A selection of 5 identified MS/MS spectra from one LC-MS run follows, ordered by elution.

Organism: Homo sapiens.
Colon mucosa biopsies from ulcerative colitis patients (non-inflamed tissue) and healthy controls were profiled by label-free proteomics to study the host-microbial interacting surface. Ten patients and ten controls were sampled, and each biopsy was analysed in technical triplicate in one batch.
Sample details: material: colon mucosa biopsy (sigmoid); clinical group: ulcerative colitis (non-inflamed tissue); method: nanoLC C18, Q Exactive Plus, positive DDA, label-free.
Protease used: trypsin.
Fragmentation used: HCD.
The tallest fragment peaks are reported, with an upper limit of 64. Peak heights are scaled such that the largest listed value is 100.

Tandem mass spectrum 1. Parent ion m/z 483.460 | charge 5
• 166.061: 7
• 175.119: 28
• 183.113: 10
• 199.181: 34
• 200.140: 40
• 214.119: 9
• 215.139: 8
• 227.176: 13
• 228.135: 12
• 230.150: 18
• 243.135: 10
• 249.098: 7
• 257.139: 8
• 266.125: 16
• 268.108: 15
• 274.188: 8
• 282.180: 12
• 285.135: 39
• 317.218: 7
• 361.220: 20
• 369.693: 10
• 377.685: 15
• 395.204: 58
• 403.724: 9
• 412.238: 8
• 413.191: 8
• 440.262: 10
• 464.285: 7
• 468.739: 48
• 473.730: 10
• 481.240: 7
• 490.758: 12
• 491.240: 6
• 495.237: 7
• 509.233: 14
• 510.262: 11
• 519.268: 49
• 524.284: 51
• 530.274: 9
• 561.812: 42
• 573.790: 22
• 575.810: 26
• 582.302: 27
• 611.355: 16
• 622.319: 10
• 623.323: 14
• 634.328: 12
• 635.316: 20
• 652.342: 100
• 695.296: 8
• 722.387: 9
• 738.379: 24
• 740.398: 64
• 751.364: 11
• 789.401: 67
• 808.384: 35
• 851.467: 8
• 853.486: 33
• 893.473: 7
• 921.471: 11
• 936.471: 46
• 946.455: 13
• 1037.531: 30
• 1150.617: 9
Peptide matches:
  TKLEEHLEGIVNIFHQYSVR picked at isotope +1 (confidence 90%)
Calculated mass: 2411.2597 Da | Protein's organism: Homo sapiens
Fragment assignments: y1 175.12; int NI-CO 200.14; int VN 214.12; int LE-CO 215.14; int NI 228.14; b2 230.15; int LE 243.14; int FH-CO 257.14; int HQ 266.13; y2 274.19; int FH 285.14; y3 361.22; b6²⁺ 369.69; y6²⁺ 395.20; int FHQ 413.19; y7²⁺ 468.74; b8²⁺ 490.76; int LEEH 509.23; b9-H2O²⁺ 510.26; b9²⁺ 519.27; y4 524.28; y9-NH3²⁺ 573.79; b10²⁺ 575.81; y9²⁺ 582.30; y10-NH3²⁺ 623.32; y5-H2O 634.33; y5-NH3 635.32; y5 652.34; b6 738.38; y6 789.40; b7 851.47; y7 936.47; b9 1037.53; b10 1150.62

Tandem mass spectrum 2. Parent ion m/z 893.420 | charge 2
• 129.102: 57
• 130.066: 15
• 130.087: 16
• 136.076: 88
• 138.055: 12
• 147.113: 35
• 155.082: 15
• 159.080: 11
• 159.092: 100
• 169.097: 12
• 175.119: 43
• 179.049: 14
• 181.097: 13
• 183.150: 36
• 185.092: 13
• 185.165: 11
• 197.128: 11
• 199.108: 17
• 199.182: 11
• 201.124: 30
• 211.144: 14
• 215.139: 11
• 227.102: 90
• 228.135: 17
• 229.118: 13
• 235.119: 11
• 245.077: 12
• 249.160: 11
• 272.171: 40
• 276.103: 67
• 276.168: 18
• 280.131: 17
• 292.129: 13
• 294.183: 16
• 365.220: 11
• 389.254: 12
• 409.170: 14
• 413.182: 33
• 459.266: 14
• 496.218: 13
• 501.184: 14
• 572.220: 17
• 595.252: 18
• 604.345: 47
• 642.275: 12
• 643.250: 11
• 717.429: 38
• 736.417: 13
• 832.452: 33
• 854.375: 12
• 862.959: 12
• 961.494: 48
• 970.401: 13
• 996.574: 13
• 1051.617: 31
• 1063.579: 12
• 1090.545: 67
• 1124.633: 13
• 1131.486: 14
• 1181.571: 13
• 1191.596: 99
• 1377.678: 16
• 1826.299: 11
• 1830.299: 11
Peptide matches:
  [-17.0265]-QAPEWTEEDLSQLTR (confidence 99%)
Calculated mass: 1784.8217 Da | Protein's organism: Homo sapiens
Fragment assignments: a2 155.08; immonium W 159.09; y1 175.12; y2 276.17; b3 280.13; y3 389.25; b4 409.17; int PEW 413.18; b5 595.25; y5 604.35; y6 717.43; y7 832.45; y8 961.49; y9 1090.55; y10 1191.60; y11 1377.68

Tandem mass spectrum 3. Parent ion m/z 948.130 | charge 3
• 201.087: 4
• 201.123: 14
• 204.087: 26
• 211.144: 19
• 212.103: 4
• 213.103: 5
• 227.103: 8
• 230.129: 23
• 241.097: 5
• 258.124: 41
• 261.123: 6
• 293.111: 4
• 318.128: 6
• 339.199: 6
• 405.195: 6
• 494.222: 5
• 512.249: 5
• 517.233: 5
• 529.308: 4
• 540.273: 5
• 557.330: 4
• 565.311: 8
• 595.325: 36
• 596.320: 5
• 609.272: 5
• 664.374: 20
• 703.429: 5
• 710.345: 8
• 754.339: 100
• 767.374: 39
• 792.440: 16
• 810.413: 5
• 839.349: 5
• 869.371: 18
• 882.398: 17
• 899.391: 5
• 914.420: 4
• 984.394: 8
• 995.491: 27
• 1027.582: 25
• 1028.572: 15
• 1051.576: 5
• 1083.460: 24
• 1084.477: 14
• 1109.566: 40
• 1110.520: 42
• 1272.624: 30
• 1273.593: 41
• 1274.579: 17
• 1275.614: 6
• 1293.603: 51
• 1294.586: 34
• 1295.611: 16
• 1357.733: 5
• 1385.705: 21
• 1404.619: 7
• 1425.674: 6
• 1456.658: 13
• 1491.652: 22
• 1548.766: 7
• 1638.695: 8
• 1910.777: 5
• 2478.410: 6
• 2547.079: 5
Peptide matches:
  HGGLSLVQTTDYIYPIVDDPYMMGR picked at isotope +1 (confidence 90%)
Calculated mass: 2840.3513 Da | Protein's organism: Homo sapiens
Fragment assignments: int TTD 318.13; y4 494.22; b6 565.31; b7 664.37; y6 754.34; b8 792.44; y7 869.37; y8 984.39; y9 1083.46; b11 1109.57; b12 1272.62; y11 1293.60; y22²⁺ 1295.61; b13 1385.71; y12 1456.66; b14 1548.77

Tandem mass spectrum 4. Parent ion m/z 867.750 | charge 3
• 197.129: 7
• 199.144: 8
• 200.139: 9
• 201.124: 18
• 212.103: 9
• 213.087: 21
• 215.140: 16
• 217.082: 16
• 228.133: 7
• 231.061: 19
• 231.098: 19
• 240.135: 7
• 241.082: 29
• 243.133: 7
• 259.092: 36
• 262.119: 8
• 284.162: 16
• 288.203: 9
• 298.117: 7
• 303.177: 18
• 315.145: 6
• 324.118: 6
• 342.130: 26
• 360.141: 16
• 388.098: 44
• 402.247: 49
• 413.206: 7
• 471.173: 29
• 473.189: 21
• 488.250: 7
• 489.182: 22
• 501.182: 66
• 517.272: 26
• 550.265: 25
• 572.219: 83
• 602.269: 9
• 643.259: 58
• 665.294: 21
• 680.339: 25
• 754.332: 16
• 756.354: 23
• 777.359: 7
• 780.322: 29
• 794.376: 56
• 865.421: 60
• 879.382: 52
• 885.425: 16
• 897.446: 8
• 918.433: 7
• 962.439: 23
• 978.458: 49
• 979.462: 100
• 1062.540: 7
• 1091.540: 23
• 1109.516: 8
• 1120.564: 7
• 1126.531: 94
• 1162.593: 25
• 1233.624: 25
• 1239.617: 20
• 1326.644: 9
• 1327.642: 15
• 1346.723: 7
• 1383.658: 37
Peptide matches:
  ETEEITSLWQGSLFNANYDVQR picked at isotope +1 (confidence 90%)
Calculated mass: 2599.2191 Da | Protein's organism: Homo sapiens
Fragment assignments: int IT-H2O 197.13; int VQ-CO 200.14; int SL 201.12; b2-H2O 213.09; int IT 215.14; int VQ 228.13; b2 231.10; int EE-H2O 241.08; int EI 243.13; int EE 259.09; int FN 262.12; y2 303.18; int WQ 315.15; b3-H2O 342.13; b3 360.14; y3 402.25; b4-H2O 471.17; int TSLW 488.25; b4 489.18; y4 517.27; b5 602.27; y5 680.34; y13²⁺ 756.35; y6-NH3 777.36; y6 794.38; y7 865.42; b8-H2O 885.43; y15-NH3²⁺ 897.45; y8-NH3 962.44; y8 979.46; y9-NH3 1109.52; y9 1126.53; y10 1239.62; y11 1326.64; y11+i 1327.64; y12 1383.66

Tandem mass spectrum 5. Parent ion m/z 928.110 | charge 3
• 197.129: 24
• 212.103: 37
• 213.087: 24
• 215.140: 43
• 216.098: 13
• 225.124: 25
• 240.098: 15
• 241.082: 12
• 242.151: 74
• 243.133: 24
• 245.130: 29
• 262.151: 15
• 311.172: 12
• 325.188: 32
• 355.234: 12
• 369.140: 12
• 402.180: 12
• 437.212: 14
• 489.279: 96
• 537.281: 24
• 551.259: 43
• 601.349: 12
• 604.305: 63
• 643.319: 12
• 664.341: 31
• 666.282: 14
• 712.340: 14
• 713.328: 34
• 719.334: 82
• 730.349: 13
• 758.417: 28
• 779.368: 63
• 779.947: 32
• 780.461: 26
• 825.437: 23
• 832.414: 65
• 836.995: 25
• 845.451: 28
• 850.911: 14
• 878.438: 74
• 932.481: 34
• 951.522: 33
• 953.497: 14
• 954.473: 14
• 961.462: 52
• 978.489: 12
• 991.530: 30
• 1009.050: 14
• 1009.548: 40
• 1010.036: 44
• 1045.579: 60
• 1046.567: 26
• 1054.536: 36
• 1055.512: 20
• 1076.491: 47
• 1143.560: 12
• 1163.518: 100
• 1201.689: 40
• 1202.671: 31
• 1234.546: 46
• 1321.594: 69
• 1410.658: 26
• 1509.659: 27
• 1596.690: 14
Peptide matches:
  QTVSQWLQTLSGMSASDELDDSQVR picked at isotope +1 (confidence 90%)
Calculated mass: 2780.2923 Da | Protein's organism: Homo sapiens
Fragment assignments: int TL-H2O 197.13; b2-H2O 212.10; b2-NH3 213.09; int TL 215.14; int SQ 216.10; int EL-H2O 225.12; int LQ 242.15; int EL 243.13; b3-H2O 311.17; int SQW 402.18; y4 489.28; y5 604.31; b6-H2O 712.34; b6-NH3 713.33; y6 719.33; b6 730.35; b7-H2O 825.44; y7 832.41; b8-H2O 953.50; b8-NH3 954.47; y8 961.46; b9-H2O 1054.54; b9-NH3 1055.51; y9 1076.49; y10 1163.52; y11 1234.55; y12 1321.59; y14 1509.66; y15 1596.69